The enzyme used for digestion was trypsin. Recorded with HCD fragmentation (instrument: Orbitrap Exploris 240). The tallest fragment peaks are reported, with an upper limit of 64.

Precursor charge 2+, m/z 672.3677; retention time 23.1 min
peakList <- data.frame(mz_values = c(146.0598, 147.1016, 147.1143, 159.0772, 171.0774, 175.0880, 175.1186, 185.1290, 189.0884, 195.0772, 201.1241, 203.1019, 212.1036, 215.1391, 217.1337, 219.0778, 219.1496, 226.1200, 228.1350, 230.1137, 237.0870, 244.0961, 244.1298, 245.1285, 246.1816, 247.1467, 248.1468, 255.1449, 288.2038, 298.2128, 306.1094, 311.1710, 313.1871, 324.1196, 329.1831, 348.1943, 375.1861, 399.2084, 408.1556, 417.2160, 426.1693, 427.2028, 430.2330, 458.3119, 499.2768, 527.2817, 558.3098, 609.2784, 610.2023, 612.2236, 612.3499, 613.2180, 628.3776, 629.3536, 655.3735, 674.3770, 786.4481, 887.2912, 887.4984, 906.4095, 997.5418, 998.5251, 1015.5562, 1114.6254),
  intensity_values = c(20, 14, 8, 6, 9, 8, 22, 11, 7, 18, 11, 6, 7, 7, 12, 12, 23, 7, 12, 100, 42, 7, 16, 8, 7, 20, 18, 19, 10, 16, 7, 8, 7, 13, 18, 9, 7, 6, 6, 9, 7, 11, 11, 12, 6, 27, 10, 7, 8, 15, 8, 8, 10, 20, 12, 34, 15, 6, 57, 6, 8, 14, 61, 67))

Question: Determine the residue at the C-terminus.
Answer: R (arginine).

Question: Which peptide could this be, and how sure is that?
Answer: TQVQTDNVAVLR
Probability correct: 0.99

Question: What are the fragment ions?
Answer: 230.1137 b2, 1114.6254 y10, 1015.5562 y9, 887.4984 y8, 175.1186 y1, 329.1831 b3, 786.4481 y7, 998.5251 y9-NH3, 458.3119 y4, 288.2038 y2, 997.5418 y9-H2O, 311.1710 b3-H2O, 212.1036 b2-H2O, 499.2768 y9-H2O++

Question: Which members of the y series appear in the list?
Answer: y1, y2, y4, y7, y8, y9 and y10.

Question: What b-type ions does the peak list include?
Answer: b2 and b3.